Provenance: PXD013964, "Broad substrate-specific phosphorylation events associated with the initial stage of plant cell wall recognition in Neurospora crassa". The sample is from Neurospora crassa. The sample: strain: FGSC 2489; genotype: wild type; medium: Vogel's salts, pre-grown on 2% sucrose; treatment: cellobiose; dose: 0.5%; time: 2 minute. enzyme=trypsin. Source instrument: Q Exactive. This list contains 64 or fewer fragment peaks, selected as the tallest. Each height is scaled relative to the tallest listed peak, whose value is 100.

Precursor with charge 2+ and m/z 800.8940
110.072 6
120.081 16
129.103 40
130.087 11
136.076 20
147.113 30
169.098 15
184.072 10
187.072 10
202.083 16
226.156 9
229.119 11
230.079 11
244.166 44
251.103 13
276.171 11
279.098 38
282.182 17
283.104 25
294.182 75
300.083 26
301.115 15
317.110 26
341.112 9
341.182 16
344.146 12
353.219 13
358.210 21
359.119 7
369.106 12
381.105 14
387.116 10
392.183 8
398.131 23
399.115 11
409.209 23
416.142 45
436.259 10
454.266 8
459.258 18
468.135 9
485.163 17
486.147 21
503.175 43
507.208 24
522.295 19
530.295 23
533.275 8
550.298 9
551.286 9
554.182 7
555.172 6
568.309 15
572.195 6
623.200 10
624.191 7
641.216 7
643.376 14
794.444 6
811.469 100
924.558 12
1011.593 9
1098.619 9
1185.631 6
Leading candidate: (ac)-GSNDSSSLPALATNPK
Assignment confidence: 99%
Molecular formula: C66H109N19O27
Theoretical neutral mass: 1599.7740 Da
Mass error: -0.4 ppm
Backbone bonds with an ion: 13 of 15
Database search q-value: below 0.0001
Taxon: Neurospora crassa
Observed mass: 1599.773 Da
Peak assignments: 129.103 y1-H2O | 130.087 y1-NH3 | 147.113 y1 | 169.098 PA internal | 184.072 SN-H2O internal | 187.072 b2 | 202.083 SN internal | 226.156 y2-H2O | 230.079 ND internal | 244.166 y2 | 282.182 LPA internal | 283.104 b3-H2O | 301.115 b3 | 317.110 SND internal | 341.182 y3-NH3 | 353.219 PALA internal | 358.210 y3 | 398.131 b4-H2O | 399.115 b4-NH3 | 416.142 b4 | 454.266 y9-NH3++ | 459.258 y4 | 485.163 b5-H2O | 486.147 b5-NH3 | 503.175 b5 | 530.295 y5 | 568.309 PALATN internal | 572.195 b6-H2O | 643.376 y6 | 794.444 y8-NH3 | 811.469 y8 | 924.558 y9 | 1011.593 y10 | 1098.619 y11